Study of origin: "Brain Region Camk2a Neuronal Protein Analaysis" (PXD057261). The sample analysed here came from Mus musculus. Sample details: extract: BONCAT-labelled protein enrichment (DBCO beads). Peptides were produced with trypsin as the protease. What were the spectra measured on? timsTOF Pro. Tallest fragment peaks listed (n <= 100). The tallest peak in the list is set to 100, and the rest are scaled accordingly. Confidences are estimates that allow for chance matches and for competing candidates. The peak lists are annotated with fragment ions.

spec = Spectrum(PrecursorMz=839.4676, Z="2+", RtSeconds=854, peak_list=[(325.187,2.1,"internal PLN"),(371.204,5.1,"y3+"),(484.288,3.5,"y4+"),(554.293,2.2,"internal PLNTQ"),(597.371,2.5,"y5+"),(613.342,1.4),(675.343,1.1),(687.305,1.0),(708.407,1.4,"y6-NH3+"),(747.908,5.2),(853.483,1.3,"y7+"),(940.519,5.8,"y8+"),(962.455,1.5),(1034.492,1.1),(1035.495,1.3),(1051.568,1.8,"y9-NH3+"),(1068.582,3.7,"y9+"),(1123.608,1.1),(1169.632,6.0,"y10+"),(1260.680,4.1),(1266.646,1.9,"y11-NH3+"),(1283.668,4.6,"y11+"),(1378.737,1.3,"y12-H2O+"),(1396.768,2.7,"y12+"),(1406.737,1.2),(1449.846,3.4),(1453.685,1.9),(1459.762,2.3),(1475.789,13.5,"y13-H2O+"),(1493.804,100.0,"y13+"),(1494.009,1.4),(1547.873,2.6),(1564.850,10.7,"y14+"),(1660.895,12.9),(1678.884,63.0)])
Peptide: LAPLNTQSQQLIHSK
Reliability: 0.99
Lower-ranked matches: n/a
Calculated mass: 1676.9210 Da | Precursor mass error: -0.2 ppm | Share of listed intensity explained: 61% | Bonds covered: 11 of 14 | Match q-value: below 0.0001 | From protein: Trafficking protein particle complex subunit 10 (Trappc10, Q3TLI0) | Location: 989-1003 | Residues whose order the peaks leave open: H13-K15